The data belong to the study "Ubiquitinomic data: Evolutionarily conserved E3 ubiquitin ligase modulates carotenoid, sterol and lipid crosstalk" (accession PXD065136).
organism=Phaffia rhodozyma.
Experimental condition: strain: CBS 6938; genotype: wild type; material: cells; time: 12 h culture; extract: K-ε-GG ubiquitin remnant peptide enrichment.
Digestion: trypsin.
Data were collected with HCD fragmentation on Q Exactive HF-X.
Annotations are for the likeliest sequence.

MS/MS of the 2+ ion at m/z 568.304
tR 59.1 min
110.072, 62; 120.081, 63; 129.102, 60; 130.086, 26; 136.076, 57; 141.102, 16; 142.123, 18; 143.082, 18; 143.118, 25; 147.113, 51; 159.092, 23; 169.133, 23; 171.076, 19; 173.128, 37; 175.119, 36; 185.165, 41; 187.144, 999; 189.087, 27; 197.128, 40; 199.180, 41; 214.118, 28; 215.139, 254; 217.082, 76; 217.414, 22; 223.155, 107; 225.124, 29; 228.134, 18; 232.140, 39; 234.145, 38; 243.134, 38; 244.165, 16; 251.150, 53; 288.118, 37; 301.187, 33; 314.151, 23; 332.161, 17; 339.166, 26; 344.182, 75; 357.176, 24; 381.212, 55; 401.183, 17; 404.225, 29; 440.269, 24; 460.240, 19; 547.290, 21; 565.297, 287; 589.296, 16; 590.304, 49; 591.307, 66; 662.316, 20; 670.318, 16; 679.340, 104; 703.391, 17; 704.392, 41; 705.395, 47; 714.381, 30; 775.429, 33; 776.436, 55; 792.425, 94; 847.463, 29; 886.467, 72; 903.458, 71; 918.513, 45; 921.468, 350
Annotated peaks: F immonium at 120.081 | y1-H2O at 129.102 | y1-NH3 at 130.086 | y1 at 147.113 | a2 at 187.144 | b2-H2O at 197.128 | b2 at 215.139 | int(IE-H2O) at 225.124 | int(LN) at 228.134 | y2 at 234.145 | int(IE) at 243.134 | int(PSF-H2O) at 314.151 | int(PSF) at 332.161 | int(ELN-H2O) at 339.166 | b3 at 344.182 | int(ELN) at 357.176 | y3 at 381.212 | y5-H2O at 547.290 | y5 at 565.297 | y6-NH3 at 662.316 | y6 at 679.340 | y7 at 792.425 | y8-H2O at 903.458 | y8 at 921.468
Matches:
* TIELNPSFSK: almost certain
Modifications: none; Formula: C51H82N12O17; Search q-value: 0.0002; From protein: Molecular co-chaperone STI1 (A0A0F7SZ19); Position in protein: 64-73
Further peaks fit a co-eluting peptide: TDAAAIWATGR, 2+, precursor 566.79. Ions: y1 at 175.119 | b2 at 217.082 | y2 at 232.140 | b3 at 288.118 | y4 at 404.225 | y5 at 590.304 | y6 at 703.391